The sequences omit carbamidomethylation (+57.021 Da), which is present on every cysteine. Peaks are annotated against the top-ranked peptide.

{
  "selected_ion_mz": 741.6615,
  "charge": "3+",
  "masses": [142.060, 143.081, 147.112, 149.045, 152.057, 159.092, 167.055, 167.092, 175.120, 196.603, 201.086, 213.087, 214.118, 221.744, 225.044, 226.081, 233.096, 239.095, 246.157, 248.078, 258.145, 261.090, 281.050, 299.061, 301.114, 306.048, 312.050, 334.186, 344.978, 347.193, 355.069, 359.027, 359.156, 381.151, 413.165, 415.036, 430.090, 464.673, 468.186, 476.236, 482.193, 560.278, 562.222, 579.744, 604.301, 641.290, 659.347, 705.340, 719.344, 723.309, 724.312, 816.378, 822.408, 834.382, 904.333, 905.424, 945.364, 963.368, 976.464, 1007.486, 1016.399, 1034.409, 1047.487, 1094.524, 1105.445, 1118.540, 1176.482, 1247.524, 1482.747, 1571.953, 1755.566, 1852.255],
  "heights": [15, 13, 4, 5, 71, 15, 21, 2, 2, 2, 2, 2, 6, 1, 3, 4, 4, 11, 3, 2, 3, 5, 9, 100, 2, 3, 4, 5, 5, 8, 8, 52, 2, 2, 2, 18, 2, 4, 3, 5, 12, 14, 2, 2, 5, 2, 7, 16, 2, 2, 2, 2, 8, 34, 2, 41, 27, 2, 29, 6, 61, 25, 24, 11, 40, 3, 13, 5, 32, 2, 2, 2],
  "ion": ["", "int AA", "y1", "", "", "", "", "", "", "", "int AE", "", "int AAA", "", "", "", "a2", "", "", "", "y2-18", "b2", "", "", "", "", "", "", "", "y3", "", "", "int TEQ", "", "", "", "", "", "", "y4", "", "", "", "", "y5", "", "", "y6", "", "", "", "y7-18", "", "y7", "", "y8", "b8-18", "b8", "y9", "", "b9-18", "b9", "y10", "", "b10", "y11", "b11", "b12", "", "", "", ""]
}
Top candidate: METEQNETAAAAAAETQEAEK
Estimated probability: 99%
Precursor mass error: -0.8 ppm | Bond coverage: 13 of 20 | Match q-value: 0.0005 | Protein match: PHD-type domain-containing protein (CELE_F53H1.4, O45075) | Residues: 900-920 | Precursor neutral mass: 2221.963 Da | Order taken from the database: M1-E2, T3-T8, A19-E20

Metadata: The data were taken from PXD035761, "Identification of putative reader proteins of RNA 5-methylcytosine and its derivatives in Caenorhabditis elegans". Source species: Caenorhabditis elegans. Whole-worm lysate pulldown with biotinylated modified RNA baits; TCEP reduction, iodoacetamide alkylation, Lys-C/trypsin digestion, C18 desalting; nano RP-LC (50 cm EASY-Spray C18, 4 h gradient) on Q Exactive, DDA top-15 HCD; MaxQuant, iBAQ. The sample: material: whole worm lysate, RNA bait pulldown; time: gravid adult; medium: NGM plates with E. coli HB101. Enzyme: trypsin. Run on Q Exactive. Multiply charged fragments may be listed at their singly charged m/z, since the data were charge-deconvoluted.